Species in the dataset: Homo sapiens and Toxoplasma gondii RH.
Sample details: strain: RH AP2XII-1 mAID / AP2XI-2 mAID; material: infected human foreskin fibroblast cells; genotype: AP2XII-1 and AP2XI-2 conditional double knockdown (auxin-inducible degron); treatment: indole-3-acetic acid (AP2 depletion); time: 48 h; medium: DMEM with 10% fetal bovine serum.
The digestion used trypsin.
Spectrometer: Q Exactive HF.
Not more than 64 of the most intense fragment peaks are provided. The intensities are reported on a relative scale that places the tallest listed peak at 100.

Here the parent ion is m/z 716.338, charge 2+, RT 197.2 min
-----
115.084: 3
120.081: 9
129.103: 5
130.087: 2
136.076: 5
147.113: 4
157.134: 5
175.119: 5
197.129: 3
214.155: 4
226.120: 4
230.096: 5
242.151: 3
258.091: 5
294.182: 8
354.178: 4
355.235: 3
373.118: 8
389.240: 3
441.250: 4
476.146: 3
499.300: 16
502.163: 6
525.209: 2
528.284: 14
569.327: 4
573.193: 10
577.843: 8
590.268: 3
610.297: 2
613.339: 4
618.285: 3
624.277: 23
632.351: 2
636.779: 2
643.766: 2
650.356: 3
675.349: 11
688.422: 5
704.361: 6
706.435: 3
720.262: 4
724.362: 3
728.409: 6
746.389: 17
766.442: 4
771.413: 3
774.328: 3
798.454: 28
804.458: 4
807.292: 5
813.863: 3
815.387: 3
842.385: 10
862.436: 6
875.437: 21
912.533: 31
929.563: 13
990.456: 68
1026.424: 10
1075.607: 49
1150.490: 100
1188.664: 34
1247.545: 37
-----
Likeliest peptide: AIPC(cam)DEAFSFFK (very high)
PTMs: carbamidomethylation on C4; Bonds covered: 10 of 11; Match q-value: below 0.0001; Precursor neutral mass: 1430.661 Da; Stretches of unproven order: A1-I2
Assignments: y9 1150.490, y8 990.456, y10 1247.545, y10++ 624.277, y7 875.437, y6 746.389, y4 528.284, y5 675.349, imm. F 120.081, int PC(cam)D 373.118, y2 294.182, int PC(cam)DE 502.163, int PC(cam) 258.091, y1-H2O 129.103, int PC(cam)-CO 230.096, a2 157.134, y3 441.250, y1 147.113, int C(cam)DEA 476.146, y1-NH3 130.087